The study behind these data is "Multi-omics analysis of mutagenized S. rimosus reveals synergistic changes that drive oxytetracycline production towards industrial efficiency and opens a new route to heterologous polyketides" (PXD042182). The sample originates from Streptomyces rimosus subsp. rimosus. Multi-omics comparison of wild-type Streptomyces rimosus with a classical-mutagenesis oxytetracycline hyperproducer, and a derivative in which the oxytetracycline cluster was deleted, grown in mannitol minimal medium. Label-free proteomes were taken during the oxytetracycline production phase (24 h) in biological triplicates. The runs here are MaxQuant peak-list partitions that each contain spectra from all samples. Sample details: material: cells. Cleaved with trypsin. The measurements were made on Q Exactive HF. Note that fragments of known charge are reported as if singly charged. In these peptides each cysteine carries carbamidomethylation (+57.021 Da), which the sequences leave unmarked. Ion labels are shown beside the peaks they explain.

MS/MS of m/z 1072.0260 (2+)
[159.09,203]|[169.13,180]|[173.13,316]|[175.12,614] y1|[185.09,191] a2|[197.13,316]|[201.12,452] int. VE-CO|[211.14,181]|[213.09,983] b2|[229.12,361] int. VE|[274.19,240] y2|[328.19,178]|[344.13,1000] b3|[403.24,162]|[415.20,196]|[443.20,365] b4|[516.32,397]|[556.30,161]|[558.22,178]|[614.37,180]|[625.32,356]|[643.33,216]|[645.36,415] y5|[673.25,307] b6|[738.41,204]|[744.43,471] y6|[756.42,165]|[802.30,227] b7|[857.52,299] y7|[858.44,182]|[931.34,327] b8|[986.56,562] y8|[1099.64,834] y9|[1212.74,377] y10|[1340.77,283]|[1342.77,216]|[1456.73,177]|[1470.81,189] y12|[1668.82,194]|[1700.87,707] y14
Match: (+26.02)-ADMVDDEEILELVELEVR - 0.90
Modified residues: an acetaldehyde adduct on the N-terminus
Monoisotopic mass: 2142.0402 Da
Error: -1.3 ppm
Intensity explained: 66%
Backbone bonds with an ion: 13 of 17
Protein match: Elongation factor Tu (tuf2, A0ABY3Z539)
Residues: 140-157
Organism: Streptomyces rimosus
Precursor neutral mass: 2142.037 Da
Order not shown by the fragments: A1-D2, E14-E16